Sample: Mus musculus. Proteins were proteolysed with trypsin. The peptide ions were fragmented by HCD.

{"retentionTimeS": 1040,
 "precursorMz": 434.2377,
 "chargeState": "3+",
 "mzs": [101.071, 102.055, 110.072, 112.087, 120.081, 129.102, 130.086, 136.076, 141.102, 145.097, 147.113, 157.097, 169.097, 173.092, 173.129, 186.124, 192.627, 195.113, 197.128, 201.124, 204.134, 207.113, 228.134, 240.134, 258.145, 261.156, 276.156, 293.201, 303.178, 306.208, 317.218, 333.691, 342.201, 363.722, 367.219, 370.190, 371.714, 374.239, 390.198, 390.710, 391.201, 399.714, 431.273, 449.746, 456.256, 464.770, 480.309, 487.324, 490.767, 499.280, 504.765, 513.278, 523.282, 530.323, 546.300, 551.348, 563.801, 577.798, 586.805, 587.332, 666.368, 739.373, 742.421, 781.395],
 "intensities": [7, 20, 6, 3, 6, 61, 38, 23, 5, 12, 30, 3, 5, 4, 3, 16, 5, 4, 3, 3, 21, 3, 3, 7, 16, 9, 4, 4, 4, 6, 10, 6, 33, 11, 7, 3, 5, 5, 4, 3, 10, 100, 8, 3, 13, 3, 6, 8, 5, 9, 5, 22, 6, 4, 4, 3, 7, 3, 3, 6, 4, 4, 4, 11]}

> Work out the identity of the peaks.
  147.113 y1 +K
  276.156 y2 +E
  390.198 y3 +N
  192.627 b3++ +RAR
  342.201 b6++ +LAD
  399.714 b7++ +D
  456.256 b8++ +L
  513.278 b9++ +N
  577.798 b10++ +E
  129.102 y1-H2O
  130.086 y1-NH3
  258.145 y2-H2O
  563.801 y10-H2O++
  367.219 b3-NH3
  480.309 b4-NH3
  666.368 b6-NH3
  333.691 b6-NH3++
  781.395 b7-NH3
  390.710 b7-H2O++
  391.201 b7-NH3++
  504.765 b9-NH3++
  228.134 internal-LN
  102.055 imm E
  112.087 imm R-NH3

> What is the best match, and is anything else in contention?
#1 RARLADDLNEK (confidence 0.99)

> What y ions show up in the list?
y1, y2 and y3.

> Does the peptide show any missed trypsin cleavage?
Cleavage did not occur after R1 and R3; the total is 2.

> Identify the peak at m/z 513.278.
That's b9++ at m/z 513.278, in other words the first 9 residues (RARLADDLN), charge 2+.